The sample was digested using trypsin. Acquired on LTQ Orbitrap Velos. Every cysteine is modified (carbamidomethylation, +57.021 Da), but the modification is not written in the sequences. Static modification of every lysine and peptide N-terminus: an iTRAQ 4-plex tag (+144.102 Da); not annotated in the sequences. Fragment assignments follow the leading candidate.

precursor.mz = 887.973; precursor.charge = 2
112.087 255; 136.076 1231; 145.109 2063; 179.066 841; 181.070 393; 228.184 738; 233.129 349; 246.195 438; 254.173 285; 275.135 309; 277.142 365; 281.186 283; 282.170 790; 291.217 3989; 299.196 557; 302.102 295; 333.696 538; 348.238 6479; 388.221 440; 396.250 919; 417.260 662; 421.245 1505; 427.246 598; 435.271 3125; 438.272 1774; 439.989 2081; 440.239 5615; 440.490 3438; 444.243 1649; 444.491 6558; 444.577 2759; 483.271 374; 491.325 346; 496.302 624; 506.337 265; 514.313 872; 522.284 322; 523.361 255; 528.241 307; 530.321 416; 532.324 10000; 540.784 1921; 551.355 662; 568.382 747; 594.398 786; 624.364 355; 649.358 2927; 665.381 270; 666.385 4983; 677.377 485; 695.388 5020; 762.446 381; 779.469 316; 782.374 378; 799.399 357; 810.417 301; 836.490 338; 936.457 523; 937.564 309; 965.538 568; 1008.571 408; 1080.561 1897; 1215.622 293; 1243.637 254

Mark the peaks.
Imm-R-NH3 = 112.087, Imm-Y = 136.076, intact tag = 145.109, a1 = 254.173, b1 = 282.170, y1 = 291.217, GED internal = 302.102, y2 = 348.238, y3-H2O = 417.260, b2-NH3 = 421.245, y3 = 435.271, b2 = 438.272, b7^2+ = 483.271, y4-H2O = 514.313, a3 = 523.361, y4 = 532.324, b8^2+ = 540.784, b3 = 551.355, b4-NH3 = 649.358, b4 = 666.385, y5-H2O = 677.377, y5 = 695.388, b5-NH3 = 762.446, b5 = 779.469, y6 = 810.417, b6 = 836.490, b7 = 965.538, b8 = 1080.561, a9 = 1215.622, b9 = 1243.637

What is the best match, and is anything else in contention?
{"HRLDLGEDYPSGK": "firm, 99%"}

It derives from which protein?
ATP-dependent RNA helicase DHX15 (DHX15, O43143), residues 5 to 17.